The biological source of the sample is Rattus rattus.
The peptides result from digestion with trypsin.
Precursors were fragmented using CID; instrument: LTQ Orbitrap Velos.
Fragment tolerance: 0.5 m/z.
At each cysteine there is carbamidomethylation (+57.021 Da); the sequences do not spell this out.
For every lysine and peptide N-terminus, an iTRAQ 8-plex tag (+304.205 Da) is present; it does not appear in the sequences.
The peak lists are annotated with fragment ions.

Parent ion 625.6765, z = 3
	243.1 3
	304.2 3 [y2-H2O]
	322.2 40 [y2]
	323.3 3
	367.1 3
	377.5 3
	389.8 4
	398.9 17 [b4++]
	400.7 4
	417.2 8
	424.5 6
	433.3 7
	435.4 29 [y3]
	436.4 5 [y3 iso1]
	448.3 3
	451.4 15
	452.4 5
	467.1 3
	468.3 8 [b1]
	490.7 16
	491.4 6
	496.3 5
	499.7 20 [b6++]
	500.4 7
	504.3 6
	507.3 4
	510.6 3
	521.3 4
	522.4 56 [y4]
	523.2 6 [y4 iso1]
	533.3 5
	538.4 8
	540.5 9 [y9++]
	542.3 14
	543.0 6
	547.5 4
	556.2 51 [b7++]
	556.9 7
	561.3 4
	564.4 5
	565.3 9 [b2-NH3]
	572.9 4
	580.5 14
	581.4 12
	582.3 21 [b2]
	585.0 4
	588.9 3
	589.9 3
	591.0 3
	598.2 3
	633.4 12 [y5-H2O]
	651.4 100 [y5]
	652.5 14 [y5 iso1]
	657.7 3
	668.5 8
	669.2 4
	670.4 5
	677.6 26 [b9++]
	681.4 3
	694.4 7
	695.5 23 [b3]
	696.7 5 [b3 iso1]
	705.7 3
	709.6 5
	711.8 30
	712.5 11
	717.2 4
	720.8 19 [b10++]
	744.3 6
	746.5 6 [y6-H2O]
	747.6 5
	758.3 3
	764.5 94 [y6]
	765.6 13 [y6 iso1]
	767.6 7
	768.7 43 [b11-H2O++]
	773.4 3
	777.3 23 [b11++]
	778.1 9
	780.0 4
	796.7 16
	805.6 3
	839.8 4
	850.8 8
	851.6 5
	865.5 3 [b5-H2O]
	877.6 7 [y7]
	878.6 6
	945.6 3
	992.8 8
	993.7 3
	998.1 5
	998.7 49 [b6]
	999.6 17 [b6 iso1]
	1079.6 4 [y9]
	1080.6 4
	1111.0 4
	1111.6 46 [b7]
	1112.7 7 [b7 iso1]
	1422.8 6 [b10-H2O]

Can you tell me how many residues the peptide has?
A total of 13 residues.

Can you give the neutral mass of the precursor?
Taking the proton mass 1.00728 off the m/z and then multiplying by 3 gives 1874.008 Da.

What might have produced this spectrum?
YNLTSDIIESIFR, probability 0.99

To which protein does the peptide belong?
General transcription factor IIH subunit 1 (Gtf2h1, D3ZYG3, Rattus norvegicus), residues 185 to 197.